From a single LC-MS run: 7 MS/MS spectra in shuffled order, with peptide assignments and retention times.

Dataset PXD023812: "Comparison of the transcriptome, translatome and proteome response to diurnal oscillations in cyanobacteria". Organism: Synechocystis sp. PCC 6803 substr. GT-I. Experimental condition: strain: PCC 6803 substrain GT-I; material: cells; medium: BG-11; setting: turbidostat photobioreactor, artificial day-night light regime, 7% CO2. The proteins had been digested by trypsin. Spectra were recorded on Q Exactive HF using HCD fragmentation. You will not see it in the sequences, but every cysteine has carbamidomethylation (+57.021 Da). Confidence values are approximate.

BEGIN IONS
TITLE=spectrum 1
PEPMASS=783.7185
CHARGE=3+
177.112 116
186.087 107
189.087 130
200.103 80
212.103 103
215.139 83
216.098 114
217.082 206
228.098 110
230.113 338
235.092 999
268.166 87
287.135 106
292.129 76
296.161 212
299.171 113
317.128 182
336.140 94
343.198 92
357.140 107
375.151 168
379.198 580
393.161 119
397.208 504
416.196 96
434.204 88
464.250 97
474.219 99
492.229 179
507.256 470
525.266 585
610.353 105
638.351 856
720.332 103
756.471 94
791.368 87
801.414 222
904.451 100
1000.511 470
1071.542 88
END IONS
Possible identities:
#1 [Gln->pyro-Glu]-QALTQIYQAASQAALGQMVGTSE 99%
Marked peaks:
y2 235.09
y3 336.14
y4 393.16
y5 492.23
b3 296.16
b4 397.21
b5 525.27
b6 638.35
b7 801.41
b9 1000.51
b10 1071.54
y2-H2O 217.08
y4-H2O 375.15
y5-H2O 474.22
b4-H2O 379.20
b5-H2O 507.26
a3 268.17
a6 610.35
internal-GQ 186.09
internal-TS 189.09
internal-QA 200.10
internal-TQ-H2O 212.10
internal-LT 215.14
internal-SQ 216.10
internal-TQ 230.11
internal-ASQ 287.14
internal-YQ 292.13
internal-LGQ 299.17
internal-GQM 317.13
internal-LTQ 343.20
internal-GQMV 416.20
internal-YQAA 434.20
Retention time: 89.0 min

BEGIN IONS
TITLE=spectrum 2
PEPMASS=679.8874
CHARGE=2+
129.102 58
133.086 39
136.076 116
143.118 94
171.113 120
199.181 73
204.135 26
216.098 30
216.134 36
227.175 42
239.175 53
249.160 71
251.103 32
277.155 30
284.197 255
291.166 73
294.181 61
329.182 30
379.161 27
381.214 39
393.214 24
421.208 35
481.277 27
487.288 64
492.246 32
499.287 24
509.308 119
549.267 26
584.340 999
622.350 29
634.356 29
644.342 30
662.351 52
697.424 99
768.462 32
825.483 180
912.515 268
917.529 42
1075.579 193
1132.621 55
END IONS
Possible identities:
#1 GLIYSGALPPVSKG 99%
Marked peaks:
y2 204.14
y3 291.17
y5 487.29
y6 584.34
y7 697.42
y8 768.46
y9 825.48
y10 912.52
y11 1075.58
b2 171.11
b3 284.20
b7 662.35
b7-H2O 644.34
a2 143.12
a7 634.36
internal-LI-CO 199.18
internal-SGA 216.10
internal-SK 216.13
internal-LI 227.18
internal-IY-CO 249.16
internal-YS 251.10
internal-IY 277.16
internal-PPV 294.18
internal-SGAL 329.18
internal-YSGA 379.16
internal-PPVS 381.21
internal-IYSG 421.21
internal-PPVSK 509.31
Y immonium 136.08
Retention time: 44.4 min

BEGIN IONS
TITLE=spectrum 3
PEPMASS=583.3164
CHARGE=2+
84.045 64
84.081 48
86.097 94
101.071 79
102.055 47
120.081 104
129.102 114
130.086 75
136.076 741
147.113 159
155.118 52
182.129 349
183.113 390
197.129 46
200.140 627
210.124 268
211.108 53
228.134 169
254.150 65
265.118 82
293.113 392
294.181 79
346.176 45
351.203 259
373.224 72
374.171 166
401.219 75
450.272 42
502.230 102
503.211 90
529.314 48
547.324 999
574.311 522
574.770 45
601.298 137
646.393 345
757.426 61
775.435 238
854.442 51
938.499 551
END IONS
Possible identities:
#1 QVYEVPVGFK 99%
Marked peaks:
y1 147.11
y2 294.18
y3 351.20
y4 450.27
y5 547.32
y6 646.39
y7 775.44
y8 938.50
b2 228.13
y1-H2O 129.10
y1-NH3 130.09
y7-H2O 757.43
b2-H2O 210.12
b2-NH3 211.11
b3-NH3 374.17
b4-H2O 502.23
b4-NH3 503.21
b5-H2O 601.30
b8-H2O 854.44
a1 101.07
a2 200.14
p-H2O++ 574.31
internal-VP 197.13
internal-PVG 254.15
internal-YE-CO 265.12
internal-YE 293.11
internal-PVGF 401.22
E-H2O immonium 84.05
K-NH3 immonium 84.08
E immonium 102.06
F immonium 120.08
Y immonium 136.08
Retention time: 41.8 min

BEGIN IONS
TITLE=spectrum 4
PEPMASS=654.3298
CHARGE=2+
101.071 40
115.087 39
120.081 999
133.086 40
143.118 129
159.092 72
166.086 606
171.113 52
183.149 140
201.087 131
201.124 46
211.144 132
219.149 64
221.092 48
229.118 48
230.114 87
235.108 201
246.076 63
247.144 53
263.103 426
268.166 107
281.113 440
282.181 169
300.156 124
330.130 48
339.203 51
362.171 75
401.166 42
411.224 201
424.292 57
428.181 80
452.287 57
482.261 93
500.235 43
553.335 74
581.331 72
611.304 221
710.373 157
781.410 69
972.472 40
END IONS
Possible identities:
#1 GLPLAEAEVFDF 98%
Marked peaks:
y1 166.09
y2 281.11
y3 428.18
b2 171.11
b3 268.17
b5 452.29
b6 581.33
b8 781.41
y2-H2O 263.10
a2 143.12
a5 424.29
a6 553.34
internal-LP-CO 183.15
internal-AE 201.09
internal-EV-CO 201.12
internal-LP 211.14
internal-VF-CO 219.15
internal-EV 229.12
internal-VF 247.14
internal-PLA 282.18
internal-AEV 300.16
internal-EAE 330.13
internal-VFD 362.17
internal-AEAE 401.17
internal-PLAE 411.22
internal-PLAEA 482.26
internal-PLAEAE 611.30
F immonium 120.08
Retention time: 73.9 min

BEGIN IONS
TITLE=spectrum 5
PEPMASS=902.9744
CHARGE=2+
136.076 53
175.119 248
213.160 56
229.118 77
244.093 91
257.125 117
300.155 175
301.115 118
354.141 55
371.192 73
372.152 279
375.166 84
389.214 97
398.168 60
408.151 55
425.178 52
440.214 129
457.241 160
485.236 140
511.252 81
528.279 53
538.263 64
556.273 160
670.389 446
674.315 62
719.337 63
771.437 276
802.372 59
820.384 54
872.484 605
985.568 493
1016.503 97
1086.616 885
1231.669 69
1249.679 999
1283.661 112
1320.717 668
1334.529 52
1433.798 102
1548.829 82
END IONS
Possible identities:
#1 AGQDLAYTLTTPAIVDR 99%
Marked peaks:
y1 175.12
y3 389.21
y6 670.39
y7 771.44
y8 872.48
y9 985.57
y10 1086.62
y11 1249.68
y12 1320.72
y13 1433.80
y14 1548.83
b3 257.13
b4 372.15
b5 485.24
b6 556.27
b7 719.34
b8 820.38
y11-H2O 1231.67
b4-H2O 354.14
b6-H2O 538.26
b8-H2O 802.37
b10-H2O 1016.50
a5 457.24
a6 528.28
internal-IV 213.16
internal-DL 229.12
internal-QD 244.09
internal-DLA 300.16
internal-GQD 301.12
internal-TTPA 371.19
Y immonium 136.08
Retention time: 49.9 min

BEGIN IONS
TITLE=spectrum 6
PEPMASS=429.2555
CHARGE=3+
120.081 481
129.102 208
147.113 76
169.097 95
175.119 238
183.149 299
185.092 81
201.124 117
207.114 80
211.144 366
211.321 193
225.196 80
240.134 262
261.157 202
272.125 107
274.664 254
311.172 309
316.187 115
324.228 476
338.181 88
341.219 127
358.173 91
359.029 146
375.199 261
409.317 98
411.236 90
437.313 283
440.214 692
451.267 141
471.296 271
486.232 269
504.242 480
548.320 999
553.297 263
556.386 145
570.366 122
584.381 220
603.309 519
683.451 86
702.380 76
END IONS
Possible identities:
#1 LPILFVVENNK 99%
Marked peaks:
y1 147.11
y2 261.16
y3 375.20
y4 504.24
y5 603.31
y6 702.38
b2 211.14
b3 324.23
b4 437.31
b5 584.38
b6 683.45
y1-H2O 129.10
y3-NH3 358.17
y4-H2O 486.23
a2 183.15
a4 409.32
a5 556.39
internal-PILF 471.30
internal-PILFV 570.37
F immonium 120.08
Retention time: 55.0 min

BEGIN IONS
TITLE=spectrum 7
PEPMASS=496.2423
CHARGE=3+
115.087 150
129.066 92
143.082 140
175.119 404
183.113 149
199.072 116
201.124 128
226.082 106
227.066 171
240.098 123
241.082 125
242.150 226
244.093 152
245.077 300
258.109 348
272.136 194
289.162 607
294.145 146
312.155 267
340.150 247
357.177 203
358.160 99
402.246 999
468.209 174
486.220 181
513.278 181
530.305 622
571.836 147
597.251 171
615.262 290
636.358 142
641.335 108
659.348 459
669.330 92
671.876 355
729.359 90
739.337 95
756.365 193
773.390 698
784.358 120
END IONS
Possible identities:
#1 EDIQEVNEQLNR 99%
Marked peaks:
y1 175.12
y2 289.16
y3 402.25
y4 530.31
y5 659.35
y6 773.39
b2 245.08
b3 358.16
b4 486.22
b5 615.26
y2-NH3 272.14
y4-NH3 513.28
y5-H2O 641.34
y6-NH3 756.37
b2-H2O 227.07
b3-H2O 340.15
b4-H2O 468.21
b5-H2O 597.25
internal-NE-H2O 226.08
internal-QE-H2O 240.10
internal-IQ 242.15
internal-NE 244.09
internal-QE 258.11
internal-DIQ 357.18
Retention time: 32.4 min